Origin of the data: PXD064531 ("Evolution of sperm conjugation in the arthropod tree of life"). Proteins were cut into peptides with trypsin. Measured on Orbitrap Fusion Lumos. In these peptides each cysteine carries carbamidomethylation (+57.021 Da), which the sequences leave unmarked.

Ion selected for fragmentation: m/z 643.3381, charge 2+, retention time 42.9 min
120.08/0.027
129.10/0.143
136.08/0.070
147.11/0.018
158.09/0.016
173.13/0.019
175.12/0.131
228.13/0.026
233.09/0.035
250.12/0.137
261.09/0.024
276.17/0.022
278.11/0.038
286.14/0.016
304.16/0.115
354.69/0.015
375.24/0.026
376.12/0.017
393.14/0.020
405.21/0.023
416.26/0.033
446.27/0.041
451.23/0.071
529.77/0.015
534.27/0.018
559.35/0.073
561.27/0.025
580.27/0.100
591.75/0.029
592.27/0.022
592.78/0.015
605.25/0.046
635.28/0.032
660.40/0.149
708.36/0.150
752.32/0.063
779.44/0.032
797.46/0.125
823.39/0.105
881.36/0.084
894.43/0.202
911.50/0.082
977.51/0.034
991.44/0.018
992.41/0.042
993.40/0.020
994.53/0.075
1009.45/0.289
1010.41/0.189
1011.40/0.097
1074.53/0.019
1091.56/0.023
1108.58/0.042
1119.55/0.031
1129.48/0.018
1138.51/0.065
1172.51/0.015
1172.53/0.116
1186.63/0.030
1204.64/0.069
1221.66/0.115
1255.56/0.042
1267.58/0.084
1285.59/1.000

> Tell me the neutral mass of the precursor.
1284.662 Da, found by subtracting 1.00728 from the m/z and multiplying the difference by 2.

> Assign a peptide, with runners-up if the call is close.
* LNM(+15.99)NHTLASIR (confidence 99%)

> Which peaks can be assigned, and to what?
y(1) = 175.12 | y(3) = 375.24 | y(4) = 446.27 | y(5) = 559.35 | y(6) = 660.40 | y(7) = 797.46 | y(8) = 911.50 | y(9)(2+) = 529.77 | b(2) = 228.13 | y(1)-NH3 = 158.09 | y(7)-H2O = 779.44 | y(10)-CH4SO = 1108.58 | b(7)-NH3 = 823.39 | b(8)-NH3 = 894.43

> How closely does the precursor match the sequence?
The m/z calculates to 643.3377, so the error is +0.6 ppm.

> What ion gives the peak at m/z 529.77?
m/z 529.77 represents y(9)(2+), namely the last 9 residues (MNHTLASIR), charge 2+.

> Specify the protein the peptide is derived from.
Uncharacterized protein (g.8931, A0A1B6F876, Cuerna arida), residues 46 to 56; the same sequence is also encoded elsewhere (other genes: 1).

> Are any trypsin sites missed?
Missed cleavages: none.